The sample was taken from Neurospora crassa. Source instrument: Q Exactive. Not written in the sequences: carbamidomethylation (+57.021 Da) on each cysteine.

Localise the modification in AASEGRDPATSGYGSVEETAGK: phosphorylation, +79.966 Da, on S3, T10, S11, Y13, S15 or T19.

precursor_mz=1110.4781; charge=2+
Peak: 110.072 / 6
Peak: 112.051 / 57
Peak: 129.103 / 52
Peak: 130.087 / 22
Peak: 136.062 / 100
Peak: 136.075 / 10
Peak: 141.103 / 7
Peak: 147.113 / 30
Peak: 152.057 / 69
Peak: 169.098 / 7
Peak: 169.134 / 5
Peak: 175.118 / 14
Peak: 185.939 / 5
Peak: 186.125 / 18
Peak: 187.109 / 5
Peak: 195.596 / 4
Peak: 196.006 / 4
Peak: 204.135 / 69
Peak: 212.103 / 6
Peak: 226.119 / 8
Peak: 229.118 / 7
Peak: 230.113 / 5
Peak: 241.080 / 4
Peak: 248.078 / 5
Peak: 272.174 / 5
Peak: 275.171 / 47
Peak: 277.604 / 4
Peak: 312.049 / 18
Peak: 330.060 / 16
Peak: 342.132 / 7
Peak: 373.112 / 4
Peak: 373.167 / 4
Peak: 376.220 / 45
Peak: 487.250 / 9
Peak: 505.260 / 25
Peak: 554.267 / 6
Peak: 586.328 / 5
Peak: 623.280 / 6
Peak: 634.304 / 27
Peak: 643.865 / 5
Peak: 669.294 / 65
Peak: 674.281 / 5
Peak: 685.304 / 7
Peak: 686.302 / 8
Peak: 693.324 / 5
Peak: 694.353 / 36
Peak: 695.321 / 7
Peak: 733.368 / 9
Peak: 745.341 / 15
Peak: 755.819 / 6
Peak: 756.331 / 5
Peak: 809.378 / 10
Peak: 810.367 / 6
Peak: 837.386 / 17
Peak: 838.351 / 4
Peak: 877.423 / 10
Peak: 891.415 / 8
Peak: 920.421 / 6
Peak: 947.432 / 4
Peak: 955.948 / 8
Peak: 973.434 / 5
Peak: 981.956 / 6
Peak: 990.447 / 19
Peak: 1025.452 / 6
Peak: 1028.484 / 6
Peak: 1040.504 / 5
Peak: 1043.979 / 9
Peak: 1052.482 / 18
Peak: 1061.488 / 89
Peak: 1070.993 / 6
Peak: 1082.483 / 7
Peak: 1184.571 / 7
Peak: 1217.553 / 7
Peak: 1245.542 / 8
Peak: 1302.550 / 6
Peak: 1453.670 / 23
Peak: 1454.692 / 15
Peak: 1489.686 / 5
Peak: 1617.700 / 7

Modified at S3: AAS(ph)EGRDPATSGYGSVEETAGK. y18^2 at 891.415, y19^2 at 955.948 and y15 at 1453.670 will fit S3 but will not fit T10. The site that agrees with y18^2 at 891.415, y19^2 at 955.948 and y15 at 1453.670 is S3 and not S11. Putting the modification on S3 matches y18^2 at 891.415, y19^2 at 955.948 and y15 at 1453.670; putting it on Y13 does not.

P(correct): 99%
Marked peaks:
| m/z | ion |
|---|---|
| 1061.488 | prec-98^2 |
| 204.135 | y2 |
| 669.294 | b7-98 |
| 129.103 | y1-18 |
| 275.171 | y3 |
| 376.220 | y4 |
| 147.113 | y1 |
| 634.304 | y6 |
| 505.260 | y5 |
| 1453.670 | y15 |
| 130.087 | y1-17 |
| 990.447 | y20-98^2 |
| 186.125 | y2-18 |
| 837.386 | b9-98 |
| 1454.692 | y15 13C |
| 136.075 | imm(Y) |
| 877.423 | y9 |
| 487.250 | y5-18 |
| 733.368 | y7 |
| 955.948 | y19^2 |
| 891.415 | y18^2 |
| 1245.542 | b13-98 |
| 229.118 | internal VE |
| 141.103 | internal PA-28 |
| 1617.700 | b17-98 |
| 1082.483 | b12-98 |
| 169.098 | internal PA |
| 1302.550 | b14-98 |
| 1025.452 | b11-98 |
| 212.103 | b3-98 |
| 623.280 | b13-98^2 |
| 554.267 | b6-98 |
| 230.113 | internal TAG |
| 1040.504 | y10 |
| 187.109 | y2-17 |
| 947.432 | y19-17^2 |
| 373.167 | internal GSVE |